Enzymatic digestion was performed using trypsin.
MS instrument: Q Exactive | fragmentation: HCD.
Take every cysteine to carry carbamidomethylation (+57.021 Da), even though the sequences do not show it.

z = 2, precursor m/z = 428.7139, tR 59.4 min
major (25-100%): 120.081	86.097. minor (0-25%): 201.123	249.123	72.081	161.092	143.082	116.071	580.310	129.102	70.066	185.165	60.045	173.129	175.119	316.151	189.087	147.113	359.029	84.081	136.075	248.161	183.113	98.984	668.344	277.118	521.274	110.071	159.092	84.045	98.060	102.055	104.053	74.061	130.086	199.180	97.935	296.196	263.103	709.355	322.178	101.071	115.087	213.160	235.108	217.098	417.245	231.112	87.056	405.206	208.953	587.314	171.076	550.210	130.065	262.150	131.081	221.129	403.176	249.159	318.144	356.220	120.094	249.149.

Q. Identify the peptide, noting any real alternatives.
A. STFSWTK
Reliability: 0.90

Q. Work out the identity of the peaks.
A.
147.113,y(1)
248.161,y(2)
521.274,y(4)
668.344,y(5)
189.087,b(2)
129.102,y(1)-H2O
130.086,y(1)-NH3
171.076,b(2)-H2O
318.144,b(3)-H2O
60.045,a(1)
161.092,a(2)
74.061,imm T
84.081,imm K-NH3
120.081,imm F
159.092,imm W

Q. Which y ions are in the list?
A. y1, y2, y4 and y5.

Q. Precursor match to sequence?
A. The error is +0.7 ppm relative to the theoretical m/z of 428.7136.